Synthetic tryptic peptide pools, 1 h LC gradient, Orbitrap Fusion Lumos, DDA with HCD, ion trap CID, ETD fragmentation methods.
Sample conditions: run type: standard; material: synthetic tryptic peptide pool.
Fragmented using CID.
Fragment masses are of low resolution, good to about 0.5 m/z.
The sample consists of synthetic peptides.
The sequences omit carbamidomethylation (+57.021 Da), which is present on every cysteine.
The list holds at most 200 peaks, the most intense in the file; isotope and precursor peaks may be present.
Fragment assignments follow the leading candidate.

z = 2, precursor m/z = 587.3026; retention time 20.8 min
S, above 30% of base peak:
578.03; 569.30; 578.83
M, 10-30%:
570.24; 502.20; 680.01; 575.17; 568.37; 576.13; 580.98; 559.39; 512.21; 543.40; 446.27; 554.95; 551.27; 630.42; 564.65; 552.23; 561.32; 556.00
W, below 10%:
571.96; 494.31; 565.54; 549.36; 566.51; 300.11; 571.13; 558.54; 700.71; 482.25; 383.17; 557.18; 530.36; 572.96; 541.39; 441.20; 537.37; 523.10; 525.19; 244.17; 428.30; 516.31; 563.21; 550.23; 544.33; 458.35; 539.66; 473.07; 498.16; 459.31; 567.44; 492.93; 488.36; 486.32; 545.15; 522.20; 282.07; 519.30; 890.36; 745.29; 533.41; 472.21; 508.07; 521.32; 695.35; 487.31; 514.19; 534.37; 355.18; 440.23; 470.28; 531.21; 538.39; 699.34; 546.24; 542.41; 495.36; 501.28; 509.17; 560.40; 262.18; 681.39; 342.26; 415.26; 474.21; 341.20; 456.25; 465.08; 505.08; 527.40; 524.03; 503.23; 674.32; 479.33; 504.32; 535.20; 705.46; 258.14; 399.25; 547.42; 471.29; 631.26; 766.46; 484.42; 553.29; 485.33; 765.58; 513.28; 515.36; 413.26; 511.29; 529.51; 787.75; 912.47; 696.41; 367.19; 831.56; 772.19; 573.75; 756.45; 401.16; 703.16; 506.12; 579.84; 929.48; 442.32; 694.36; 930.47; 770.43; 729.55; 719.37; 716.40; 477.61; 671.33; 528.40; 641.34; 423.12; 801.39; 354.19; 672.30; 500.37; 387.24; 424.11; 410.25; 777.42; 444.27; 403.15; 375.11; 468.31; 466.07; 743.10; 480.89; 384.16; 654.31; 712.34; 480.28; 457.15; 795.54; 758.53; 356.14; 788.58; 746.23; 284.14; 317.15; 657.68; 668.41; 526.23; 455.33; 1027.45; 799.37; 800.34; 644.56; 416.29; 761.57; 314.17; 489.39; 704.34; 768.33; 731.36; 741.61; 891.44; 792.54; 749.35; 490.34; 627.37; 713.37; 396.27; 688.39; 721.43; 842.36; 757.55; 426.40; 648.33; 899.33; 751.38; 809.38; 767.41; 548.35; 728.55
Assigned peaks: -
Plausible peptides: unknown